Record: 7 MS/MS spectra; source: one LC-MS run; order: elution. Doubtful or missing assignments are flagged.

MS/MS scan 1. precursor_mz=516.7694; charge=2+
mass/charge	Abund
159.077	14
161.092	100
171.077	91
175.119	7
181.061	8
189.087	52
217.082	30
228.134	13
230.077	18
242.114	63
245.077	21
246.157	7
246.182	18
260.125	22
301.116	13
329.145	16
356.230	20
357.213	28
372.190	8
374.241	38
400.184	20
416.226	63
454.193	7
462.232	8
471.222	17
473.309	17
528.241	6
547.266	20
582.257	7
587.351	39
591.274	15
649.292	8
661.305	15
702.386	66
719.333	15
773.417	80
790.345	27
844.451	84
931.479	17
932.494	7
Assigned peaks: internal SA 159.077, a2 161.092, b2-H2O 171.077, b2 189.087, internal VQ 228.134, internal DN 230.077, b3-H2O 242.114, y2 246.182, b3 260.125, internal ADN 301.116, internal DNV 329.145, y3-H2O 356.230, y3-NH3 357.213, y3 374.241, internal ADNV 400.184, y4 473.309, y5 587.351, y6 702.386, y7 773.417, y8 844.451, y9 931.479
What it could be:
1) TSAADNVQVK | 0.99
Modified residues: none; Calculated monoisotopic mass: 1031.5247 Da; Species: Pseudomonas aeruginosa

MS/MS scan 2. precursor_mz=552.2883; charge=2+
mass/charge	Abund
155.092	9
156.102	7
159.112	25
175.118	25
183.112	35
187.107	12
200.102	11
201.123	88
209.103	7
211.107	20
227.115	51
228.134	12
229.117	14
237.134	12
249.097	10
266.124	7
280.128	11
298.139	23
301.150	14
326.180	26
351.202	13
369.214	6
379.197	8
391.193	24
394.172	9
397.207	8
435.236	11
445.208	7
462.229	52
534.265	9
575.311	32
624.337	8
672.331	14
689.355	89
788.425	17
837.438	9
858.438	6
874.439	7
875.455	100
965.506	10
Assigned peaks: internal VS-CO 159.112, y1 175.118, internal VS 187.107, a2 201.123, b2-H2O 211.107, internal NL 228.134, b2 229.117, b3-H2O 298.139, internal SVN 301.150, y3 391.193, b4-H2O 397.207, y4 462.229, y5 575.311, b6-H2O 624.337, y6-NH3 672.331, y6 689.355, y7 788.425, y8 875.455
What it could be:
1) EVSVNLASER | 0.99
Modified residues: none; Calculated monoisotopic mass: 1102.5619 Da; Species: Pseudomonas aeruginosa

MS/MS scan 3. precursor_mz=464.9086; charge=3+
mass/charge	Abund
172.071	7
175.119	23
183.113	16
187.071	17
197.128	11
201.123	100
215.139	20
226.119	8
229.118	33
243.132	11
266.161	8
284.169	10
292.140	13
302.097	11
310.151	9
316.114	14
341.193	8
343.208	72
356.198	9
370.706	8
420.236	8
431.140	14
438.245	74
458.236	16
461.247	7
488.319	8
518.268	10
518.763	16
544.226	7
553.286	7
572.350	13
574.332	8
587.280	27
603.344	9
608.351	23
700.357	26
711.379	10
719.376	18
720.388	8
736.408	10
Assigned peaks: b2 172.071, y1 175.119, y6²⁺ 356.198, y4 461.247, y5 574.332
What it could be:
1) GNVQPWHIQSAR | 0.90
Modified residues: none; Calculated monoisotopic mass: 1391.7058 Da; Species: Pseudomonas aeruginosa
Likely also present: LDGEEIQGLPGHK [z=3] - b2 229.118, y2 284.169, y3 341.193, y4 438.245, b5 544.226, y6 608.351, y7 736.408

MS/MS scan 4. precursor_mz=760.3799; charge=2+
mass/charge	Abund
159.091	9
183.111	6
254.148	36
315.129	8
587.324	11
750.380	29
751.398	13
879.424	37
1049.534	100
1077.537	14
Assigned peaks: b4 315.129, y6 587.324, y7 750.380, y8 879.424, y10 1049.534
What it could be:
1) GAADGVGLEYANGLGR | 0.90
Modified residues: none; Calculated monoisotopic mass: 1518.7427 Da; Species: Pseudomonas aeruginosa

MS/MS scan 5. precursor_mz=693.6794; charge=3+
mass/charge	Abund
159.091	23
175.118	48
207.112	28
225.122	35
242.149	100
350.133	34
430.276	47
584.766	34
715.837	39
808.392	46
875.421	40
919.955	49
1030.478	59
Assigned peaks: imm W 159.091, y1 175.118, b2-NH3 225.122, b2 242.149, y4 430.276, y16-NH3²⁺ 875.421, y10 1030.478
What it could be:
1) LQAQWTALHGSEPDDLAAR | 0.60

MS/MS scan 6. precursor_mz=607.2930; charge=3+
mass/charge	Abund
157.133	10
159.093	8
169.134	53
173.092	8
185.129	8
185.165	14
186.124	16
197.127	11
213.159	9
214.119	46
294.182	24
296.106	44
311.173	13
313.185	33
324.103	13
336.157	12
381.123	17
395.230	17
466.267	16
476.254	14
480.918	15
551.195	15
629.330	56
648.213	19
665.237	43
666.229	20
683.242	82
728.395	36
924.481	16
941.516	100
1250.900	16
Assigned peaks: internal PV-CO 169.134, internal AT 173.092, internal VN-CO 186.124, internal PV 197.127, internal VN 214.119, y2 294.182, a2 296.106, internal NPV 311.173, internal VNV 313.185, b2 324.103, internal YAT 336.157, b3 381.123, y3 395.230, y4 466.267, internal NVVY 476.254, b5-H2O 551.195, y5 629.330, b6-H2O 665.237, b6-NH3 666.229, b6 683.242, y6 728.395, y8-NH3 924.481, y8 941.516
What it could be:
1) C(cam)YGSTNPVNVVYATFK | 0.99
Modified residues: carbamidomethylation on C1; Calculated monoisotopic mass: 1818.8611 Da; Species: Pseudomonas aeruginosa

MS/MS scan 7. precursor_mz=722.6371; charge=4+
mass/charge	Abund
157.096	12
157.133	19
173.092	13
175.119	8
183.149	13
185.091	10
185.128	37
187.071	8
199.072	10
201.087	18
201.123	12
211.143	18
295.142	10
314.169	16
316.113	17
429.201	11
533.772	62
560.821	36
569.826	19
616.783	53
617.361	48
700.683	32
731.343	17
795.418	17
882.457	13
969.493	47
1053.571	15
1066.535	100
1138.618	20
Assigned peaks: internal PS-CO 157.096, a2 157.133, internal AT 173.092, internal PL-CO 183.149, internal PS 185.091, b2 185.128, internal DA 187.071, internal AE 201.087, internal PL 211.143, b3 314.169, internal AED 316.113, y10²⁺ 533.772, b11-H2O²⁺ 560.821, b11²⁺ 569.826, b12-H2O²⁺ 617.361, y7 795.418, y8 882.457, y9 969.493, y10 1066.535
What it could be:
1) LAESQKPLVATLLAEDAAPSSTAEAYLK | 0.90
Modified residues: none; Calculated monoisotopic mass: 2886.5226 Da; Species: Pseudomonas aeruginosa

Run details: Sample organism: Pseudomonas aeruginosa PAO1. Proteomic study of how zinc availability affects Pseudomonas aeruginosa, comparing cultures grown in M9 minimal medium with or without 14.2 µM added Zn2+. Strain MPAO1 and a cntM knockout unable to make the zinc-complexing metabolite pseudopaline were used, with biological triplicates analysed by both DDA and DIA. The sample: material: cells; medium: M9 minimal medium; time: 16 h (mid-log phase). The digesting enzyme was trypsin. Spectrometer: Q Exactive.